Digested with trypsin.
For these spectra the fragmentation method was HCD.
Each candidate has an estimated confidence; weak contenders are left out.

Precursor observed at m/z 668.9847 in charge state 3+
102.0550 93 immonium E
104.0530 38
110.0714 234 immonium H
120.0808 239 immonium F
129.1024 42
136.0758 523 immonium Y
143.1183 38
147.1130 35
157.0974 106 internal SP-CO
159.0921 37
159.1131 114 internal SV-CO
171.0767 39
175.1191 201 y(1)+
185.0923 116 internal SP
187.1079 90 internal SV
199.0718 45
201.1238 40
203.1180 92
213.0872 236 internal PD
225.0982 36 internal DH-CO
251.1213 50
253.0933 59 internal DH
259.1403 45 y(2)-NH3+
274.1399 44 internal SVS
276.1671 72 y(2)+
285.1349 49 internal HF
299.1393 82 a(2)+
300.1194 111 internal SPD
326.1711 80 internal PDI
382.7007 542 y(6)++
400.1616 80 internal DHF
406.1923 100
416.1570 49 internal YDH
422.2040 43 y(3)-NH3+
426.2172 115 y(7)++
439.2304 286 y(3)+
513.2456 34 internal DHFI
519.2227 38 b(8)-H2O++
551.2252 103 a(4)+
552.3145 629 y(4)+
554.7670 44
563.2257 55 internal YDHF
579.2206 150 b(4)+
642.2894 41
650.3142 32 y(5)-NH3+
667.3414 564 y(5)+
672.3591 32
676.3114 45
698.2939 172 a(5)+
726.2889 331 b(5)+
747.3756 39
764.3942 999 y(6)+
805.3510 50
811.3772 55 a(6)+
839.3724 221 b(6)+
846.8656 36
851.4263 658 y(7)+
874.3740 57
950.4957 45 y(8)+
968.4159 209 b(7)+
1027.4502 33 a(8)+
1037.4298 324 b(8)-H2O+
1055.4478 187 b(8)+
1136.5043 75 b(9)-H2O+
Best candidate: YYDHFIESVSPDIYTR
ID confidence: very high
PTMs: none | Molecular formula: C93H129N21O29 | Precursor error: +2.9 ppm | Intensity explained: 90% | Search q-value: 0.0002 | Neutral mass: 2003.932 Da | Order not shown by the fragments: Y1-H4